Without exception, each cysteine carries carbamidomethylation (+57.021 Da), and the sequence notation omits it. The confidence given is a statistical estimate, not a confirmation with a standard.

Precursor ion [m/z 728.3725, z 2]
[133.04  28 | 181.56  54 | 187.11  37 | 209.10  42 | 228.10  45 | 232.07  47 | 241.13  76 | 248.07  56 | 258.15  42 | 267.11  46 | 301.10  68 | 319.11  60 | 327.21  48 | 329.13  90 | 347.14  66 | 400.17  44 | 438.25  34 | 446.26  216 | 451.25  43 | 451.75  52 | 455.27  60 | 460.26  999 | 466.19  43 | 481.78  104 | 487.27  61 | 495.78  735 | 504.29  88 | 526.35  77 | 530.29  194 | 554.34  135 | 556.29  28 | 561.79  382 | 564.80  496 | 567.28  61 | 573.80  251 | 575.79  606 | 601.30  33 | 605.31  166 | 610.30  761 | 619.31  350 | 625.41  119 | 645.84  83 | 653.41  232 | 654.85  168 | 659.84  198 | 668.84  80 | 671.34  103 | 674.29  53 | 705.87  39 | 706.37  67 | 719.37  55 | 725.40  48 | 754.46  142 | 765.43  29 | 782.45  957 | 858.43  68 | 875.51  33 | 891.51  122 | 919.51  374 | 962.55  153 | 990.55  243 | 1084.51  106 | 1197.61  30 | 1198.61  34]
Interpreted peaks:
| m/z | ion |
|---|---|
| 466.19 | y4 |
| 674.29 | y6 +HA |
| 455.27 | b4 |
| 554.34 | b5 +V |
| 653.41 | b6 +V |
| 782.45 | b7 +E |
| 919.51 | b8 +H |
| 460.26 | b8^2+ |
| 990.55 | b9 +A |
| 495.78 | b9^2+ |
| 575.79 | b10^2+ +C |
| 619.31 | b11^2+ +S |
| 668.84 | b12^2+ +V |
| 451.25 | b8-H2O^2+ |
| 451.75 | b8-NH3^2+ |
| 487.27 | b9-NH3^2+ |
| 567.28 | b10-NH3^2+ |
| 610.30 | b11-H2O^2+ |
| 659.84 | b12-H2O^2+ |
| 526.35 | a5 |
| 625.41 | a6 |
| 754.46 | a7 |
| 891.51 | a8 |
| 962.55 | a9 |
| 719.37 | prec-H2O^2+ |
| 187.11 | internal SV |
| 209.10 | internal HA |
| 232.07 | internal AC |
| 248.07 | internal CS |
| 267.11 | internal EH |
| 301.10 | internal ACS-H2O |
| 319.11 | internal ACS |
| 329.13 | internal CSV-H2O |
| 347.14 | internal CSV |
| 133.04 | immonium C(cam) |
Hits:
1. RGLQVVEHACSVT | 0.99
PTMs: only the fixed ones
Elemental formula: C60H102N20O20S
Precursor error: +0.3 ppm
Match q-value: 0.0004
From protein: Methylmalonate-semialdehyde/malonate-semialdehyde dehydrogenase [acylating], mitochondrial (ALDH6A1, Q02252)
Protein positions: 140-152
Neutral mass: 1454.730 Da
Peptide ends: one end was not made by the enzyme

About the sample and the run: Species sampled: Homo sapiens. Sarkosyl-insoluble, pronase-treated TDP-43 filaments dissolved in HFIP, reduced, alkylated, chymotrypsin-digested, STAGE-tip fractionated; nanoLC C18 (HSS T3) on Orbitrap Eclipse, DDA HCD MS2. Protein cleavage by chymotrypsin. MS/MS on Orbitrap Eclipse, fragmentation by HCD.